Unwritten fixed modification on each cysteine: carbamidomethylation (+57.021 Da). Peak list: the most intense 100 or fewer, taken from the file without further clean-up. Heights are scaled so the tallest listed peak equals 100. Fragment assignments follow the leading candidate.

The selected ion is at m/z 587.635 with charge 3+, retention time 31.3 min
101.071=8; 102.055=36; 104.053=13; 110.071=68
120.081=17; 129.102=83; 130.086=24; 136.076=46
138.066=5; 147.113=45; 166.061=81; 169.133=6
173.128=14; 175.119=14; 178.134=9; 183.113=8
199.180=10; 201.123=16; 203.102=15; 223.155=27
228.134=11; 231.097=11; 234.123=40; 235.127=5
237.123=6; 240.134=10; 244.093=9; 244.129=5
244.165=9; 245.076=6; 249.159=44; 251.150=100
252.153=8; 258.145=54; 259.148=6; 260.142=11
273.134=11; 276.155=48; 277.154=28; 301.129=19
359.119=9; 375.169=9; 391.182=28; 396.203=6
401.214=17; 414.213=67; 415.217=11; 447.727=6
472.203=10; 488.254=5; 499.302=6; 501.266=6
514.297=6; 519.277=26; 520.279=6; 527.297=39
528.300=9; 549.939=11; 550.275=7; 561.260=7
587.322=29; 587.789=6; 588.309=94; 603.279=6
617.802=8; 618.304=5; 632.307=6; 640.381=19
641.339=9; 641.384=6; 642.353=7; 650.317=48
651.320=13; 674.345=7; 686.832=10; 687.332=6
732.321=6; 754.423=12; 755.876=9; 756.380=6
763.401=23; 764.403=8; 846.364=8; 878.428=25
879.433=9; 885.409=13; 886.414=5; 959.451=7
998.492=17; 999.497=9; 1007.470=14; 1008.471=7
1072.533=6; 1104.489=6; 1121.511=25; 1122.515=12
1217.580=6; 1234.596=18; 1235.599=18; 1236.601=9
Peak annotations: y1 +K = 147.113, y2 +E = 276.155, y3 +N(deam) = 391.182, y4 +K = 519.277, y4²⁺ = 260.142, y5 +M = 650.317, y6 +I = 763.401, y7 +D = 878.428, y8 +E = 1007.470, y9 +N = 1121.511, y9²⁺ = 561.260, y10 +L = 1234.596, y10²⁺ = 617.802, y11²⁺ +L = 674.345, y12²⁺ +Y = 755.876, y13³⁺ +H = 549.939, b2 +IH = 251.150, b3 +Y = 414.213, b4 +L = 527.297, b5 +L = 640.381, b6 +N = 754.423, b8 +ED = 998.492, y1-H2O = 129.102, y1-NH3 = 130.086, y2-H2O = 258.145, y4-H2O = 501.266, y5-H2O = 632.307, y9-NH3 = 1104.489, y10-NH3 = 1217.580, b3-H2O = 396.203, a2 = 223.155, a4 = 499.302, internal LN = 228.134, internal NE = 244.093, internal KN(deam) = 244.129, internal ED = 245.076, internal YL-CO = 249.159, internal HY-CO = 273.134, internal YL = 277.154, internal HY = 301.129, internal NED = 359.119, internal MKN(deam) = 375.169, internal LNED = 472.203, internal DIMK = 488.254, immonium E = 102.055, immonium M = 104.053, immonium H = 110.071, immonium Y = 136.076, b2 iso1 = 252.153, y2-H2O iso1 = 259.148, b3 iso1 = 415.217, y4 iso1 = 520.279, b4 iso1 = 528.300, y13³⁺ iso1 = 550.275, y10²⁺ iso1 = 618.304, b5 iso1 = 641.384, y5 iso1 = 651.320, y12²⁺ iso1 = 756.380, y6 iso1 = 764.403, y7 iso1 = 879.433, b8 iso1 = 999.497, y8 iso1 = 1008.471, y9 iso1 = 1122.515, y10 iso1 = 1235.599, y10 iso2 = 1236.601
Top candidate: IHYLLNEDIMKN(deam)EK, probability 0.99
Mods: deamidation on N12 | Chemical formula: C78H125N19O25S | Intensity explained: 71% | Cleavages seen: 13 of 13 | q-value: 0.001 | Source protein: Pregnancy zone protein (Pzp, Q61838) | Residues: 477-490 | Organism: Mus musculus | Observed mass: 1759.883 Da | Order not shown by the fragments: none

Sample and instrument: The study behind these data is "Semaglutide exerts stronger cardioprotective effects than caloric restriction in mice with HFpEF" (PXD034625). Biological source: Mus musculus. Conditions of this sample: material: blood plasma. The proteins had been digested by trypsin. The experiment used HCD for fragmentation.